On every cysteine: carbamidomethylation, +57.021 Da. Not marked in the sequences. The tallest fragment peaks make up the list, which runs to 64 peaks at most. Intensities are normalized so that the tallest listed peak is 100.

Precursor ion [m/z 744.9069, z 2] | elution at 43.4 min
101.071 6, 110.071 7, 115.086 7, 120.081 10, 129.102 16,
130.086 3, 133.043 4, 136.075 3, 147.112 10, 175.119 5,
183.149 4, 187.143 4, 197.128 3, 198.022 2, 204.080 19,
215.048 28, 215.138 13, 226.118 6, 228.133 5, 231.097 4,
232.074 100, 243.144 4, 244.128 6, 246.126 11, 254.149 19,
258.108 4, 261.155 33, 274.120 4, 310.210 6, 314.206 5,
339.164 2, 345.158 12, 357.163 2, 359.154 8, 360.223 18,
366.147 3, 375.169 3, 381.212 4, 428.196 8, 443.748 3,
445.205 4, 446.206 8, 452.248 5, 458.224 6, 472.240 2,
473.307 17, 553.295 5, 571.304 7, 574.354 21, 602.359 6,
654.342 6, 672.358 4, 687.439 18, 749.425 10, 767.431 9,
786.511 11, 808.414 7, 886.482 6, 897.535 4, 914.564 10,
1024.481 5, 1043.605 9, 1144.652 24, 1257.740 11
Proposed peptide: ACITEQVLTLVNK
Confidence: 99%
Other contenders: none in contention
Modifications: only the fixed ones
Chemical formula: C64H113N17O21S
Calculated monoisotopic mass: 1487.8018 Da
Error: -1.7 ppm
Intensity explained: 70%
Cleavages seen: 11 of 12
From protein: Dolichyl-diphosphooligosaccharide--protein glycosyltransferase subunit 1 (RPN1, P04843)
Protein's organism: Homo sapiens
Measured neutral mass: 1487.799 Da
Order not shown by the fragments: A1-C2
Matched peaks:
immonium Q 101.071
y1-H2O+ 129.102
y1-NH3+ 130.086
immonium C(cam) 133.043
y1+ 147.112
internal IT-CO 187.143
internal IT-H2O 197.128
a2+ 204.080
internal IT 215.138
internal QV 228.133
internal TE 231.097
b2+ 232.074
y2-H2O+ 243.144
y2-NH3+ 244.128
internal CI-CO 246.126
internal EQ 258.108
y2+ 261.155
internal CI 274.120
internal VLT 314.206
b3+ 345.158
internal TEQ 359.154
y3+ 360.223
internal CIT 375.169
b4-H2O+ 428.196
b4+ 446.206
internal TEQV 458.224
internal ITEQ 472.240
y4+ 473.307
y5+ 574.354
y6+ 687.439
y7+ 786.511
y8-NH3+ 897.535
y8+ 914.564
y9+ 1043.605
y10+ 1144.652
y11+ 1257.740

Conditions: Species: Homo sapiens. The sample: run type: fraction series; strain: HCCLM3; material: cells; health: hepatocellular carcinoma; method: Q Exactive, data-dependent LC-MS/MS. Peptide fragmentation: HCD.